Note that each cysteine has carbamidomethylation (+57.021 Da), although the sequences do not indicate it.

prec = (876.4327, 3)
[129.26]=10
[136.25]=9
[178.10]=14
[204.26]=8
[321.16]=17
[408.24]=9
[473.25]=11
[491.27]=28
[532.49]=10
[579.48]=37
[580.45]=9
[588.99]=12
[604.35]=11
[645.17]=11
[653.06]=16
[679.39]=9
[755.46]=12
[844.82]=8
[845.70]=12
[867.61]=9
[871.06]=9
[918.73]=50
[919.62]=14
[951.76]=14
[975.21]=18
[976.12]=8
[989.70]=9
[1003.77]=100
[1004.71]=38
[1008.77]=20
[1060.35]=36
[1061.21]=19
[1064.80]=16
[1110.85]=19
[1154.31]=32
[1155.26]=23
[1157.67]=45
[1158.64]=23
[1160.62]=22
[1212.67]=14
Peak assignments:
mz,ion
129.26,y1-H2O
136.25,imm. Y
178.10,a1
204.26,y2
321.16,b2
408.24,b3
491.27,b4-H2O
532.49,y11 2+
604.35,b5-H2O
645.17,y13 2+
679.39,b6
844.82,y17 2+
918.73,y18 2+
975.21,y19 2+
1003.77,y20 2+
1060.35,y21 2+
1110.85,y22 2+
1154.31,y23 2+
1160.62,y12
1212.67,b23 2+ or a11
Leading candidate: [Acetyl]-YDSTLGIFDADVKPSGETAISVDGK, 0.80
Precursor neutral mass: 2626.276 Da

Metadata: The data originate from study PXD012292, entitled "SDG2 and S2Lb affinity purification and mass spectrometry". Source species: Arabidopsis thaliana. The peptides result from digestion with trypsin. The mass spectrometer used for acquisition was Orbitrap Fusion. MS2 resolution: low (0.5 m/z tolerance).